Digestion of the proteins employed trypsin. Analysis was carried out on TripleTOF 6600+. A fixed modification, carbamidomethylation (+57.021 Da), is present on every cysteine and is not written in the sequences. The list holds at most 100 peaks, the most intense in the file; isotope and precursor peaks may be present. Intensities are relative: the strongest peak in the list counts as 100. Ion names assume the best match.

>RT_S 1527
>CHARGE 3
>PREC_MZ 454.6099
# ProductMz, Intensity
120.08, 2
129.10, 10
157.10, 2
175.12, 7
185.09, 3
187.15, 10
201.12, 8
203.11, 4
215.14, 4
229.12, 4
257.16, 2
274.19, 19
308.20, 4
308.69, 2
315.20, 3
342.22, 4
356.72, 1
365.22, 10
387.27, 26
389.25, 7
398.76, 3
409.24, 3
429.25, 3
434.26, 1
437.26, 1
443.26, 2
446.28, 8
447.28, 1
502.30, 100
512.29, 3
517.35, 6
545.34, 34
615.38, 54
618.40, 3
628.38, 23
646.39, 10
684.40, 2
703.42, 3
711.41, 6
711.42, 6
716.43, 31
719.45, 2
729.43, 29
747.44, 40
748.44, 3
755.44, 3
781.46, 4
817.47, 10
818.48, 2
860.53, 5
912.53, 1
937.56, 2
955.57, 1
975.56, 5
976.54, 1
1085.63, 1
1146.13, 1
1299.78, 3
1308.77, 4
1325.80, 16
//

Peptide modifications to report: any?
The answer is no.

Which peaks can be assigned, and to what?
175.12 y1 +R, 274.19 y2 +V, 387.27 y3 +I, 502.30 y4 +D, 615.38 y5 +L, 308.20 y5++, 716.43 y6 +T, 817.47 y7 +T, 409.24 y7++, 389.25 b3 +KLF, 446.28 b4 +G, 545.34 b5 +V, 646.39 b6 +T, 747.44 b7 +T, 860.53 b8 +L, 975.56 b9 +D, 257.16 y2-NH3, 955.57 y9-H2O, 429.25 b4-NH3, 628.38 b6-H2O, 729.43 b7-H2O, 365.22 b7-H2O++, 517.35 a5, 618.40 a6, 201.12 internal-VT, 229.12 internal-LD, 120.08 imm F, 748.44 b7 M+1, 818.48 y7 M+1

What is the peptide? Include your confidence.
KLFGVTTLDIVR
Confidence in the match: 99%

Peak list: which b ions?
b3, b4, b5, b6, b7, b8 and b9.

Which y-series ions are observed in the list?
y1, y2, y3, y4, y5, y6 and y7.

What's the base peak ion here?
It is y4 at m/z 502.30: the last 4 residues (DIVR), charge 1+.